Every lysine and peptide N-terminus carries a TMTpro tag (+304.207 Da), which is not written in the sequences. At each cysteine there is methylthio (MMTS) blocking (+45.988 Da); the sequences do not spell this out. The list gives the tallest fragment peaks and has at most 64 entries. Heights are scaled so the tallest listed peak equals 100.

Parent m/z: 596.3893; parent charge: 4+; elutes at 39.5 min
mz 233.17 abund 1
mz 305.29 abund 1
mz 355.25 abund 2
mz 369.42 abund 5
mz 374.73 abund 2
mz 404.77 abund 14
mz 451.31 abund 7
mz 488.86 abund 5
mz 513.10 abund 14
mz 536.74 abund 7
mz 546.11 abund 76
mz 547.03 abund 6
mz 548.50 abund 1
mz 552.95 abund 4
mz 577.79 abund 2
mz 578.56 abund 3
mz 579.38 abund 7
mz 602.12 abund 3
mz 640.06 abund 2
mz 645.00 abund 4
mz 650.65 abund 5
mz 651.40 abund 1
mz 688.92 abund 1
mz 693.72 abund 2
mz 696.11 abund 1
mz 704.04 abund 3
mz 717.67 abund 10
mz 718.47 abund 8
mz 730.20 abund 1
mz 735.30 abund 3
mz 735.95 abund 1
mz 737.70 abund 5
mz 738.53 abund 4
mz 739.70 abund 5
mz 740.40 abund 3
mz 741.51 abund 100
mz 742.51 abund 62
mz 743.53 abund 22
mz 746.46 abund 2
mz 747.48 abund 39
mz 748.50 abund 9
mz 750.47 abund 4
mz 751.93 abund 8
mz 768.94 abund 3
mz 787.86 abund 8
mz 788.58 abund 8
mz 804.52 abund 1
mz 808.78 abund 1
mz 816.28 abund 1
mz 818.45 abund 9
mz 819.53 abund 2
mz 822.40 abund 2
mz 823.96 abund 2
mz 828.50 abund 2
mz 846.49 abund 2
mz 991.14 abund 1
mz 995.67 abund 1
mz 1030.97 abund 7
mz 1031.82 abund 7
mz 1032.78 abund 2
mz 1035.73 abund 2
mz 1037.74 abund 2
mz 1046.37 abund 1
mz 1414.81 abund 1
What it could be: {"KAPAQKVPAQK": "secure"}
PTMs: only the fixed ones
Calculated mass: 2381.5265 Da
Precursor mass error: +0.7 ppm
Explained intensity: 40%
Backbone bonds with an ion: 9 of 10
Protein: Large ribosomal subunit protein eL14 (RPL14, P50914)
Protein positions: 172-182
Species: Homo sapiens
Measured neutral mass: 2381.528 Da
What each peak is: 546.11 = b7^3, 747.48 = y4, 404.77 = b2^2, 513.10 = b6^3, 818.45 = b7^2, 748.50 = y4 M+1, 787.86 = y9^2, 579.38 = y2, 451.31 = y1, 739.70 = y8^2, 369.42 = b1^2, 488.86 = b4^2, 552.95 = b5^2, 704.04 = y7^2, 768.94 = b6^2, 640.06 = y6^2, 846.49 = y5

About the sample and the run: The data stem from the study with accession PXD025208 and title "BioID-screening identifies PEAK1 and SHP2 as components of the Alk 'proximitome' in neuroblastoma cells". Sample organism: Homo sapiens. Sample conditions: strain: neuroblastoma cell line expressing inducible ALK-BirA*; material: cells; extract: streptavidin pull-down of biotinylated proteins. The proteins had been digested by trypsin. How were the spectra acquired? On Orbitrap Fusion Lumos, using CID. Low-resolution MS/MS; allow 0.5 m/z on fragment masses.